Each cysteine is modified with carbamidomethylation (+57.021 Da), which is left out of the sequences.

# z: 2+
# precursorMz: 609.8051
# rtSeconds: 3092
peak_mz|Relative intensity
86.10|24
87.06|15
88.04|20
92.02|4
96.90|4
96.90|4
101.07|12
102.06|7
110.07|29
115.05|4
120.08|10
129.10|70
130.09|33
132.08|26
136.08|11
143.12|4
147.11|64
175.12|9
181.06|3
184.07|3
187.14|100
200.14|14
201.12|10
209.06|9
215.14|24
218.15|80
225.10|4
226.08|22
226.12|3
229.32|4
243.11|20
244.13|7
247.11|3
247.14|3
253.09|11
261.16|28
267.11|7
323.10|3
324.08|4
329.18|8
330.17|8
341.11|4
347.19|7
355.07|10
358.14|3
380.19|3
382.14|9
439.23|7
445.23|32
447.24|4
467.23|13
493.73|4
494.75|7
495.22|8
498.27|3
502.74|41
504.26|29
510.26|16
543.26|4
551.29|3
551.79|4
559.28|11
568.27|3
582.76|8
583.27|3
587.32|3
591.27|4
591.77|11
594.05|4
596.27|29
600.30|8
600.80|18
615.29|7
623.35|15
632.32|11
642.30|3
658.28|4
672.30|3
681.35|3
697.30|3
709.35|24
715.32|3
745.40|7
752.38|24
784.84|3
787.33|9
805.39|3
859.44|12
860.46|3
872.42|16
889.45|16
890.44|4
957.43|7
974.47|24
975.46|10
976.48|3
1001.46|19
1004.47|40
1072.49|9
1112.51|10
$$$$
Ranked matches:
1) TLN(deam)HEIYEAK (prob. 0.99)
Modifications: deamidation on N3 | Formula: C54H83N13O19 | Monoisotopic mass: 1217.5928 Da | Backbone bonds with an ion: 9 of 9 | Organism: Mus musculus | Neutral mass: 1217.596 Da
Ion assignments: 187.14 (a2), 218.15 (y2), 129.10 (y1-H2O), 147.11 (y1), 502.74 (y8++), 1004.47 (y8), 130.09 (y1-NH3), 445.23 (y7++), 596.27 (b5), 110.07 (H immonium), 709.35 (b6), 215.14 (b2), 752.38 (y6), 86.10 (L/I immonium), 1001.46 (b8), 600.80 (prec-H2O++), 889.45 (y7), 872.42 (b7), 510.26 (y4), 623.35 (y5), 200.14 (y2-H2O), 467.23 (b4), 253.09 (internal N(deam)H), 559.28 (y9++), 136.08 (Y immonium), 201.12 (y2-NH3), 1072.49 (b9), 382.14 (internal N(deam)HE), 330.17 (b3), 495.22 (internal LN(deam)HE), 329.18 (y3-H2O), 439.23 (a4), 347.19 (y3), 267.11 (internal HE), 102.06 (E immonium), 225.10 (internal N(deam)H-CO), 493.73 (y8-H2O++), 543.26 (internal HEIY), 568.27 (a5), 380.19 (internal HEI)

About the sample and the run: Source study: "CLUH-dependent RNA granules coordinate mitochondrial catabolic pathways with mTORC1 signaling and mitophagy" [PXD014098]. Taxonomy: Mus musculus. Recorded for this sample: material: primary hepatocytes; genotype: liver-specific Cluh knockout. Cleavage enzyme: trypsin. The fragmentation method was HCD, and the measurements were made on Q Exactive.